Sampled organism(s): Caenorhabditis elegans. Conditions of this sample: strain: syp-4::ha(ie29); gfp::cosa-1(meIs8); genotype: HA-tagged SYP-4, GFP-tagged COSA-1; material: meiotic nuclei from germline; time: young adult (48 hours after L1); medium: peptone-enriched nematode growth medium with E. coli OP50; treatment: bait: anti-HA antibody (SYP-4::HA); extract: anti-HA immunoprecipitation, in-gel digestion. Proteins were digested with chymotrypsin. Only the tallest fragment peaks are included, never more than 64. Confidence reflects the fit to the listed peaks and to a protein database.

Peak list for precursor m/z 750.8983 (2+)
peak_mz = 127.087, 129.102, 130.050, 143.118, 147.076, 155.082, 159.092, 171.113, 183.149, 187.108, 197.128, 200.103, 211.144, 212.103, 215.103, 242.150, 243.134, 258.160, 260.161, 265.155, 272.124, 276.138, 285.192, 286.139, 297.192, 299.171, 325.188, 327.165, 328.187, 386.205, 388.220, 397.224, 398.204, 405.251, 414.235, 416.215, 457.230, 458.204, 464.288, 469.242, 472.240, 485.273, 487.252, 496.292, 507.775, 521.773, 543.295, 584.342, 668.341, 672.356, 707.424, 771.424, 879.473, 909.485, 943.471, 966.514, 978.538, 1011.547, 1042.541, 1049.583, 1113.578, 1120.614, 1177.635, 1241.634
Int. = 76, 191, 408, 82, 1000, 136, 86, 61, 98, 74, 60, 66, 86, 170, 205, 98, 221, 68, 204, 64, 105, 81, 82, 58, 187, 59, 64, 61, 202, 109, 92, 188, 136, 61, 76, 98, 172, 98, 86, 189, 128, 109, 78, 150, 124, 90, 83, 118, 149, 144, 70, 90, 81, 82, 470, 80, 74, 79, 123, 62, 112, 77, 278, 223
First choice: QISGDIELSGIQIQ (prob. 0.80); KM[Oxidation]PIWVGDVAAGIQ (prob. 0.05); IQSGDIELSGIQIQ (prob. 0.05)
Interpreted peaks (best match):
* 147.076 = y1+
* 260.161 = y2+
* 388.220 = y3+
* 242.150 = b2+
* 386.205 = b4+
* 943.471 = b9+
* 1113.578 = b11+
* 1241.634 = b12+
* 130.050 = y1-NH3+
* 243.134 = y2-NH3+
* 286.139 = int(GDI)
* 299.171 = int(GIQ)